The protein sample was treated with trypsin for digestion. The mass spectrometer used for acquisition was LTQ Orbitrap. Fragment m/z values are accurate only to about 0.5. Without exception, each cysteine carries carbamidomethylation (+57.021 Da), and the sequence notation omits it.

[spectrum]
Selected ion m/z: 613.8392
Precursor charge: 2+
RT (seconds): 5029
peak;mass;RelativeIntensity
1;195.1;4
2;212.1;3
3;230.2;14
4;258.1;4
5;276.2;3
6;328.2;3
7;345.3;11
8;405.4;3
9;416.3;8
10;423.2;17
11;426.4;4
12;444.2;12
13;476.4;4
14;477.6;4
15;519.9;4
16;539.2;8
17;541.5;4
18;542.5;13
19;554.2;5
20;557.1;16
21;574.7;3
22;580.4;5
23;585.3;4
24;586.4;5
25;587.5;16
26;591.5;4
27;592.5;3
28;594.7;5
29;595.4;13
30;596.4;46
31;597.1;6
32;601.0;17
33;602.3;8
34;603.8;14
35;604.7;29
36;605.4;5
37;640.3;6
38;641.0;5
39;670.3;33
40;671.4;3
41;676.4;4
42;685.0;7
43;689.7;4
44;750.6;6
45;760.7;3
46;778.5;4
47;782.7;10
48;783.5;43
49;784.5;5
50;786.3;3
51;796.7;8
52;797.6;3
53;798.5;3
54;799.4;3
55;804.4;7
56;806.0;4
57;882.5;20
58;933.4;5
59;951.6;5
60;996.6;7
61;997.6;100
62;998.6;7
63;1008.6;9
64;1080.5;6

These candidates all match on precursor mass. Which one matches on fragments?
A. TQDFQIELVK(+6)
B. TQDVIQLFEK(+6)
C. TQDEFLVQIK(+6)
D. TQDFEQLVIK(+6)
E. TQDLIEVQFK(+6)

Result: B, TQDVIQLFEK(+6). Totals of matched b and y ions: 4 for A, 11 for B, 4 for C, 4 for D and 5 for E.

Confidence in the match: 0.99
Peaks accounted for: 997.6 y8, 783.5 y6, 670.3 y5, 604.7 precursor-H2O++, 882.5 y7, 557.1 b5, 230.2 b2, 542.5 y4, 444.2 b4, 345.3 b3, 539.2 b5-H2O, 416.3 a4, 998.6 y8 isotope, 784.5 y6 isotope, 328.2 b3-NH3, 212.1 b2-H2O, 671.4 y5 isotope